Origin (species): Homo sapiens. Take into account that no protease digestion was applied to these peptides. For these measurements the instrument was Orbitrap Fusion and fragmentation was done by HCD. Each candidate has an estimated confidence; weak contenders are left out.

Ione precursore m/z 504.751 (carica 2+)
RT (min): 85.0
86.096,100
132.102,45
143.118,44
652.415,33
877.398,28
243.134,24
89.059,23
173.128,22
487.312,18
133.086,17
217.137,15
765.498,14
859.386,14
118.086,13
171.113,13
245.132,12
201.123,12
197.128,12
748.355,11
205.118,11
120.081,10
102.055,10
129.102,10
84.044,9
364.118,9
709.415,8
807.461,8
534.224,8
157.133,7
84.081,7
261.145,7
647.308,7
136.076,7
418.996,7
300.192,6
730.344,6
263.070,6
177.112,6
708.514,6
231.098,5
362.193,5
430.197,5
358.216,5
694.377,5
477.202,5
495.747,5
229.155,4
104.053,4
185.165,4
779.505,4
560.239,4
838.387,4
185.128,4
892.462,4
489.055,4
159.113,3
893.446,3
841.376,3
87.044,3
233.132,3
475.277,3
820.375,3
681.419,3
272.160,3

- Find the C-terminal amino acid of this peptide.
  The residue is leucine or isoleucine (L/I).

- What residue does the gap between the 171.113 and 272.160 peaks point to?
  Peak-to-peak difference 101.047; matches threonine (T), residue mass 101.048.

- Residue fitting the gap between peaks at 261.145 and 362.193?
  Observed 101.048, residue mass 101.048, matched to threonine (T).

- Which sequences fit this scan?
  GITDM(+15.99)LTEL
ID confidence: 0.99

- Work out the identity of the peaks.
  86.096: imm L/I
132.102: y1
143.118: a2
877.398: b8
243.134: y2-H2O
859.386: b8-H2O
171.113: b2
748.355: b7
102.055: imm E
84.044: imm E-H2O
364.118: int TDM(+15.99)
534.224: b5
261.145: y2
647.308: b6
730.344: b7-H2O
263.070: int DM(+15.99)
231.098: int TE
362.193: y3
477.202: int ITDM(+15.99)
495.747: p-H2O++
104.053: imm M
838.387: y7
475.277: y4
820.375: y7-H2O
272.160: b3

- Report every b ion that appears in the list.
  b2, b3, b5, b6, b7 and b8.